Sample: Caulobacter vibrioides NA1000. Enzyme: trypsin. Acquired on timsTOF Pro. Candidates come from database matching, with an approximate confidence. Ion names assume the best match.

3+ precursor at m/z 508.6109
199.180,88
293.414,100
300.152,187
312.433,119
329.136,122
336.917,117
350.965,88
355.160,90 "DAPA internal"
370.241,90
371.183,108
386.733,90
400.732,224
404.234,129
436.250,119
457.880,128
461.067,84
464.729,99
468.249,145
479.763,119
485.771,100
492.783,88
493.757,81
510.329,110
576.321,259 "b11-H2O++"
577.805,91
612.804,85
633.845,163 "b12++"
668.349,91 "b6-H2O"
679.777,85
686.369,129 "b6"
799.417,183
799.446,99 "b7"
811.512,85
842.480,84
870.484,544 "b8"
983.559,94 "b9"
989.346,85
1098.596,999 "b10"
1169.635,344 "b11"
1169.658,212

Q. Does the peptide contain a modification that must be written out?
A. No modifications to list.

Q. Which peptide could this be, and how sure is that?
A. KGHYSLLAIDAPAPA
Certainty: almost certain

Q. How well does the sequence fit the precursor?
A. The theoretical m/z is 508.6121, which gives an error of -2.3 ppm.

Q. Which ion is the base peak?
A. m/z 1098.596 is assigned as b10, that is, the first 10 residues (KGHYSLLAID), charge 1+.